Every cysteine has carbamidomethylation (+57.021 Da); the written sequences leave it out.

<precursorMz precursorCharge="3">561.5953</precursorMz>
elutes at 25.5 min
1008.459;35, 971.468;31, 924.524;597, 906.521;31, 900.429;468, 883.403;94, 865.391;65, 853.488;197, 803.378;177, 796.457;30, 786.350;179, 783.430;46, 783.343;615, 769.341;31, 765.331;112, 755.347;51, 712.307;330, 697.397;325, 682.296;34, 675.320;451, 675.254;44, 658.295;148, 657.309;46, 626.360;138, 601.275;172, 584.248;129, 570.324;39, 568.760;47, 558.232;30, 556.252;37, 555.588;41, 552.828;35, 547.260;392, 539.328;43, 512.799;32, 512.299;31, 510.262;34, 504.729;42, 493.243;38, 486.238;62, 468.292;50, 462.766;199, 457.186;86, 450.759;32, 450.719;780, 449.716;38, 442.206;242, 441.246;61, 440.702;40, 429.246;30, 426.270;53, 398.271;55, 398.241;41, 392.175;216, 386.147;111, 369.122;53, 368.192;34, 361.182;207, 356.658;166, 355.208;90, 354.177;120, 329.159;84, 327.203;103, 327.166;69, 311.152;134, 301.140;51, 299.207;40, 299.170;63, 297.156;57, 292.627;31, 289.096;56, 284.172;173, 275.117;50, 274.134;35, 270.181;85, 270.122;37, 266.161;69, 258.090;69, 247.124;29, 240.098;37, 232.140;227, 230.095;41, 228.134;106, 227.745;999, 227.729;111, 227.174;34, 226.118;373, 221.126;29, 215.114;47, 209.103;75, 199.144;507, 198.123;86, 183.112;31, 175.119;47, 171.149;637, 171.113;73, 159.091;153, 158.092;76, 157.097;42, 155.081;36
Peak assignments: 158.092 y1-NH3+, 159.091 imm. W, 171.113 a2+, 175.119 y1+, 198.123 internal PQ-CO, 215.114 y2-NH3+, 226.118 internal PQ, 230.095 internal PC-CO, 232.140 y2+, 258.090 internal PC, 274.134 y4++, 289.096 internal CQ, 297.156 internal QAP, 299.170 a3+, 327.166 b3+, 329.159 y5-H2O++, 354.177 internal PQQ, 361.182 y3+, 386.147 internal QPC, 442.206 y7-NH3++, 450.719 y7++, 457.186 internal PCQA, 486.238 y8++, 547.260 y4+, 555.588 prec-H2O+++, 556.252 a5+, 584.248 b5+, 657.309 y5-H2O+, 658.295 y5-NH3+, 675.320 y5+, 682.296 internal PQPCQA, 712.307 b6+, 755.347 a7+, 765.331 b7-H2O+, 783.343 b7+, 786.350 y6-NH3+, 803.378 y6+, 883.403 y7-NH3+, 900.429 y7+, 971.468 y8+, 1008.459 b9+
Match: TPQPCQAPQQWEGR (99%)
Modifications: only the fixed ones | Calculated monoisotopic mass: 1681.7631 Da | Mass error: +0.6 ppm | Matched intensity: 50% | Bonds covered: 10 of 13 | Cleavage: one end was not made by the enzyme | Order not fixed by the main ion series: T1-Q3, P4-C5

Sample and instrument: Digestion of the proteins employed trypsin. Acquired with HCD fragmentation.